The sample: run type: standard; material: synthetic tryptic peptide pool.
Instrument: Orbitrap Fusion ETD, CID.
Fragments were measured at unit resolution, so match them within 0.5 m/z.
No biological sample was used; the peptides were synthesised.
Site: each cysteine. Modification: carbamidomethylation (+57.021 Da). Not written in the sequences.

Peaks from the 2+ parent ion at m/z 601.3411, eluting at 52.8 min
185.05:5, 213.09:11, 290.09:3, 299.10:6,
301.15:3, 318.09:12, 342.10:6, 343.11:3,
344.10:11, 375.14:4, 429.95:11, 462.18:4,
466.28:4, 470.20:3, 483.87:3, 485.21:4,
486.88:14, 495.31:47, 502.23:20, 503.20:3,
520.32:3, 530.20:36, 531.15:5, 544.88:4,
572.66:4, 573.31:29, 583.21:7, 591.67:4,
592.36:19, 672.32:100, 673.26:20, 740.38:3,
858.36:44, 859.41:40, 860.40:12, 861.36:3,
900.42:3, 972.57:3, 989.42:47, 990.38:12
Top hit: LVMWPLSSLR, 0.99
PTMs: none
Formula: C56H92N14O13S
Theoretical neutral mass: 1200.6689 Da
Share of listed intensity explained: 70%
Cleavages seen: 6 of 9
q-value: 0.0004
Peak assignments:
ion	m/z
y3 +SLR	375.14
y4 +S	462.18
y6 +PL	672.32
y7 +W	858.36
y7++	429.95
y8 +M	989.42
y8++	495.31
y9++ +V	544.88
b2 +LV	213.09
b3 +M	344.10
b4 +W	530.20
b6 +PL	740.38
a2	185.05
a4	502.23
p-H2O++	592.36
b4 M+1	531.15
y6 M+1	673.26
y8 M+1	990.38